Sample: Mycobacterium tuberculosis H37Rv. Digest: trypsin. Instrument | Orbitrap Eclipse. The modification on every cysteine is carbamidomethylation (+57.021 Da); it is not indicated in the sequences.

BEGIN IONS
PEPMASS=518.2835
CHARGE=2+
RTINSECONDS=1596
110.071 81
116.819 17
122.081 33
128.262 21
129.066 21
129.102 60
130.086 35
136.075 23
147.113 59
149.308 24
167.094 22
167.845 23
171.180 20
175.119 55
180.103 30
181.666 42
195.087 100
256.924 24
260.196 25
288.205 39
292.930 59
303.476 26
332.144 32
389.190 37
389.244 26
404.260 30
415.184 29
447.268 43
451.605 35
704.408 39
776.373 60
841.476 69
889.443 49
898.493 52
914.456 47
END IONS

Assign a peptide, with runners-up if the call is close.
HGHTTELLK - firm

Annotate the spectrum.
110.071 (imm(H)), 129.102 (y1-H2O), 130.086 (y1-NH3), 147.113 (y1), 167.094 (a2), 195.087 (b2), 260.196 (y2), 332.144 (b3), 415.184 (b4-H2O), 704.408 (y6), 776.373 (b7), 841.476 (y7), 889.443 (b8), 898.493 (y8)